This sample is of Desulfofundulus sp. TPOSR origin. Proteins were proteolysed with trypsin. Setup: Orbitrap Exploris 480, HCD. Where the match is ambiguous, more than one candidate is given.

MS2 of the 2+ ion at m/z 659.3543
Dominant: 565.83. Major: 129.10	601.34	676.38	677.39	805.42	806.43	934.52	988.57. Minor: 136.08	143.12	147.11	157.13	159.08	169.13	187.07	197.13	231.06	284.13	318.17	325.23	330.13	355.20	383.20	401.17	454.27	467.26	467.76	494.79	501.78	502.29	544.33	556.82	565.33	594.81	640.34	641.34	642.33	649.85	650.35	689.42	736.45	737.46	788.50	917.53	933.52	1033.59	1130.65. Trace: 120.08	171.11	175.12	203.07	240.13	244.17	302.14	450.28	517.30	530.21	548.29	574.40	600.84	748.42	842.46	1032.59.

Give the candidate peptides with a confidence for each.
DDVAEVDSKLVK
Confidence in the match: 0.99

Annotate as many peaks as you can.
129.10 is y1-H2O; 147.11 is y1; 203.07 is a2; 231.06 is b2; 302.14 is a3; 330.13 is b3; 401.17 is b4; 494.79 is y9^2; 530.21 is b5; 544.33 is y10^2; 574.40 is y5; 650.35 is parent-H2O^2; 689.42 is y6; 788.50 is y7; 917.53 is y8; 988.57 is y9

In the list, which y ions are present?
y1, y5, y6, y7, y8, y9 and y10.